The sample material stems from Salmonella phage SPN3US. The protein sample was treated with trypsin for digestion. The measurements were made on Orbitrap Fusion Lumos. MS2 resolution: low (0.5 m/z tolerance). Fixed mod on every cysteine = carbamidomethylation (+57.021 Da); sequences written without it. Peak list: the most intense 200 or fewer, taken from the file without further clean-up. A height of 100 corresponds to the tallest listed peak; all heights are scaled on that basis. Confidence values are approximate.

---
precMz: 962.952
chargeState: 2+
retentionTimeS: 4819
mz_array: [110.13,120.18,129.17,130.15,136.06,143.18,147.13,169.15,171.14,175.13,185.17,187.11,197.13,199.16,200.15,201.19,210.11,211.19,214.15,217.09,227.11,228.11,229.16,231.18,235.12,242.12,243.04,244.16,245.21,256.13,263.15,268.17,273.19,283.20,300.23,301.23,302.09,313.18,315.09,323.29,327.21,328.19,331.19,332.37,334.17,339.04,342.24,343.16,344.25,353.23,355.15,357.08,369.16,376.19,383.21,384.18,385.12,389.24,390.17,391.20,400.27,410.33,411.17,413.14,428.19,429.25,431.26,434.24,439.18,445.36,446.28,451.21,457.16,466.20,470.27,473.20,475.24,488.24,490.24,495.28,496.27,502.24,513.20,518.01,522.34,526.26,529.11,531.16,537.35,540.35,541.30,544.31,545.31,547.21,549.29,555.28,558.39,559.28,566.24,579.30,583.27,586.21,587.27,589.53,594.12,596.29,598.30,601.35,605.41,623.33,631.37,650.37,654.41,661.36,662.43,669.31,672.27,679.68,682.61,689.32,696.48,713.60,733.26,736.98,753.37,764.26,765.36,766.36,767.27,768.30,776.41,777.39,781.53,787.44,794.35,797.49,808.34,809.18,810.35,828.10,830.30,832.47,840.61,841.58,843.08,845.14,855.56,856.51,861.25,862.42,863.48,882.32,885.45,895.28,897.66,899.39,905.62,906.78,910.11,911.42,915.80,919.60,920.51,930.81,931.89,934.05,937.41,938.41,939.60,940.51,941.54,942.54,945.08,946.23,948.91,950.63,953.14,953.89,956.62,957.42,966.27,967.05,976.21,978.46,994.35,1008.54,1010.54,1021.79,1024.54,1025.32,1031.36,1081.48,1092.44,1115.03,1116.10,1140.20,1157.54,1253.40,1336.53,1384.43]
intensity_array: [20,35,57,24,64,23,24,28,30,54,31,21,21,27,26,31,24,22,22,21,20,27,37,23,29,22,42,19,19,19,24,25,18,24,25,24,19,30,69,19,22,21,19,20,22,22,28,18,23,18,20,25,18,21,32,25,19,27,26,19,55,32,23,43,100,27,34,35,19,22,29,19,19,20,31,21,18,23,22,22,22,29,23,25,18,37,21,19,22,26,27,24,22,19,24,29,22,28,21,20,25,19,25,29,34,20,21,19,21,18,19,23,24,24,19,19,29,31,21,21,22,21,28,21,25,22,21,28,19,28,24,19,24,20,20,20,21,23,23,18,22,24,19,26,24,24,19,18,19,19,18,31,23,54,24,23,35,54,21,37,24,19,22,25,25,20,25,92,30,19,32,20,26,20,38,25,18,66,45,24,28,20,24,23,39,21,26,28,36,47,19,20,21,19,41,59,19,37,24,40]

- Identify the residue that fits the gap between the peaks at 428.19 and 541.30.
  The two peaks differ by 113.11; this matches leucine or isoleucine (L/I), residue mass 113.08.

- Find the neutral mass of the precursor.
  1923.889 Da, where the mass equals 2 times (m/z − 1.00728).

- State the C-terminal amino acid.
  R, arginine.

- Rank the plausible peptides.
  AGADIIMLDNFNTDQMR [99%]

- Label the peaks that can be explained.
  imm. F (120.18), b2 (129.17), y1 (175.13), b4 (315.09), b5 (428.19), b5 isotope (429.25), y3 (434.24), a6 or y8 2+ (513.20), b6 (541.30), y4 (549.29), y5 (650.37), b7 (672.27), y6 (764.26), y7 (911.42), precursor-H2O 2+ (953.89), y8 (1025.32), y9 (1140.20), y10 (1253.40), y11 (1384.43)

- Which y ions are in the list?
  y1, y3, y4, y5, y6, y7, y8, y9, y10 and y11.